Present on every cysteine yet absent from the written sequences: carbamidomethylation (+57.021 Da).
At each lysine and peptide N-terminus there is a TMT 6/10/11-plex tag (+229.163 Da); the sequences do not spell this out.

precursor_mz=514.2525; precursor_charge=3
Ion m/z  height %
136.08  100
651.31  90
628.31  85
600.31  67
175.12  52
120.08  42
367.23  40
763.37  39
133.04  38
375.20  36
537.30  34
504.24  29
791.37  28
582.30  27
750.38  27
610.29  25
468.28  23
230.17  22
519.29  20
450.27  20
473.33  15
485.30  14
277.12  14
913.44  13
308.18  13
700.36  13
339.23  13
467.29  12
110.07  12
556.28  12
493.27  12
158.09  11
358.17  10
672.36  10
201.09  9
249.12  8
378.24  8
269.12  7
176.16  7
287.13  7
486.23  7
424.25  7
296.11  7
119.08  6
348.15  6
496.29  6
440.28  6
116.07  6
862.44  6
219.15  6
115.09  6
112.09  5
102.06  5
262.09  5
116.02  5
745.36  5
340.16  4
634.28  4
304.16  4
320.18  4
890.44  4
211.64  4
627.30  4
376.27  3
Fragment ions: 175.12 = y1 +R | 304.16 = y2 +E | 375.20 = y3 +A | 504.24 = y4 +E | 651.31 = y5 +F | 750.38 = y6 +V | 913.44 = y7 +Y | 367.23 = b1 +H | 468.28 = b2 +T | 628.31 = b3 +C | 791.37 = b4 +Y | 890.44 = b5 +V | 158.09 = y1-NH3 | 287.13 = y2-NH3 | 358.17 = y3-NH3 | 486.23 = y4-H2O | 634.28 = y5-NH3 | 450.27 = b2-H2O | 610.29 = b3-H2O | 339.23 = a1 | 440.28 = a2 | 600.31 = a3 | 763.37 = a4 | 862.44 = a5 | 201.09 = EA internal | 249.12 = FE-CO internal | 262.09 = TC internal | 277.12 = FE internal | 348.15 = FEA internal | 102.06 = Imm-E | 110.07 = Imm-H | 112.09 = Imm-R-NH3 | 120.08 = Imm-F | 133.04 = Imm-C(cam) | 136.08 = Imm-Y | 230.17 = tag ion
Potential peptides:
* HTCYVFEAER [0.99]
PTMs: only the fixed ones
Chemical formula: C65[13C]4H102N17[15N]O20S
Monoisotopic mass: 1539.7343 Da
Precursor mass error: +0.9 ppm
Explained intensity: 77%
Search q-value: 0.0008
Observed mass: 1539.736 Da
Order not fixed by the main ion series: none

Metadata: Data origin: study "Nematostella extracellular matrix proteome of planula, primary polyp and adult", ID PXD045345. organism=Nematostella vectensis. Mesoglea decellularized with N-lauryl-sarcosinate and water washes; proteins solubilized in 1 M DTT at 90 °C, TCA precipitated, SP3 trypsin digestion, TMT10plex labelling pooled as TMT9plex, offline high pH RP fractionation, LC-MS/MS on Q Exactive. Sample conditions: material: decellularized mesoglea (extracellular matrix). Proteins were cut into peptides with trypsin. MS instrument: Q Exactive.